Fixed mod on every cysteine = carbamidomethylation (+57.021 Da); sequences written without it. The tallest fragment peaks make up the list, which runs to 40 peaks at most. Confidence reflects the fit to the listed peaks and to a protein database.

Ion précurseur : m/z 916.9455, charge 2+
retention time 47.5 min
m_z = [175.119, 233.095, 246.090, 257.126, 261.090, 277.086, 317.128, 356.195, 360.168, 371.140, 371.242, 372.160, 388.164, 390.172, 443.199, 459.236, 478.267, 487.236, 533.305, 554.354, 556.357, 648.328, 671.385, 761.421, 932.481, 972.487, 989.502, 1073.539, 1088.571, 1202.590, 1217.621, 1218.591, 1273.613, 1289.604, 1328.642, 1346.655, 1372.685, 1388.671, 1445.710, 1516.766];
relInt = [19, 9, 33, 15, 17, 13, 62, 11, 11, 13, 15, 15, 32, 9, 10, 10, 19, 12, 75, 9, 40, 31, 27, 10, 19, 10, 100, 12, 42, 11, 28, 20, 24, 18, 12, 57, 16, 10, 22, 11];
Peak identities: 175.119 y1 +R; 533.305 y5; 648.328 y6 +N[Deamidated]; 761.421 y7 +L; 932.481 y9 +GN; 989.502 y10 +G; 1088.571 y11 +V; 1217.621 y12 +E; 1346.655 y13 +E; 1445.710 y14 +V; 1516.766 y15 +A; 246.090 b2 +MN; 317.128 b3 +A; 388.164 b4 +A; 487.236 b5 +V; 972.487 y10-NH3; 1328.642 y13-H2O; 371.140 b4-NH3; 360.168 a4; 459.236 a5; 257.126 int(NAA); 356.195 int(NAAV)
Interpretation: MNAAVEEVGGNLN[Deamidated]GVTTR
Assignment confidence: 99%
Share of listed intensity explained: 68%; Bonds covered: 12 of 17; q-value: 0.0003; Protein match: Peptidase, M16 (Pitrilysin) family (MXAN_5035, Q1D2D3); Location: 68-85; Precursor neutral mass: 1831.876 Da

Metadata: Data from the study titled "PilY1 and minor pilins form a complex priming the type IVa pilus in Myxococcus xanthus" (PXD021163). The sample material stems from Myxococcus xanthus DK 1622. Experimental condition: strain: DK1622 derivative. Proteins were subjected to digestion with trypsin. What were the spectra measured on? Q Exactive.